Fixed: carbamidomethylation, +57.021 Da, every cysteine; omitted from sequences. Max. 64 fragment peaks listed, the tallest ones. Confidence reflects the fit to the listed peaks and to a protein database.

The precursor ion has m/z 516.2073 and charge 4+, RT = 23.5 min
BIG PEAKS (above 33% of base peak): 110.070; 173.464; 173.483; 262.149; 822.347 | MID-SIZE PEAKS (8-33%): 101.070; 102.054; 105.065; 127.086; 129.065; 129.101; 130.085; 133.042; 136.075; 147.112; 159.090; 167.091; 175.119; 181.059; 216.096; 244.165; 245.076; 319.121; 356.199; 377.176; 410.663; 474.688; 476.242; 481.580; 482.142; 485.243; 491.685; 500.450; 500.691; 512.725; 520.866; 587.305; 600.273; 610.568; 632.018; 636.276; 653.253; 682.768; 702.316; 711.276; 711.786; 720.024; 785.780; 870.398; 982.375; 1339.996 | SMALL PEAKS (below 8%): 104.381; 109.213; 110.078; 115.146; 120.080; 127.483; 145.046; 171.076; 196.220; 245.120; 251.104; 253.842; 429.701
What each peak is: 101.070 (imm(Q)), 110.070 (imm(H)), 133.042 (imm(C(cam))), 159.090 (imm(W)), 175.119 (y1), 216.096 (b2), 245.120 (y2-17), 262.149 (y2), 377.176 (y3), 476.242 (y4), 491.685 (y7^2), 636.276 (y5), 682.768 (y11^2), 711.276 (y12^2), 822.347 (y6), 982.375 (y7)
First choice: SQQCHGSTGHCWCVDSR
Confidence: 0.99
Close rivals: none found
Modified residues: only the fixed ones; Elemental formula: C80H120N30O29S3; Theoretical neutral mass: 2060.8000 Da; Precursor mass error: +0.1 ppm; Cleavages seen: 10 of 16; Neutral mass: 2060.800 Da

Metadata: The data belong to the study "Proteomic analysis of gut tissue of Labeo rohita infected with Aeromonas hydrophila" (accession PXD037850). Source organism: Labeo rohita. Conditions of this sample: material: intestine tissue; treatment: vehicle (PBS injection); time: 48 hours post infection. The proteins had been digested by trypsin. Peptides were fragmented with HCD and the spectra were recorded on Orbitrap Fusion.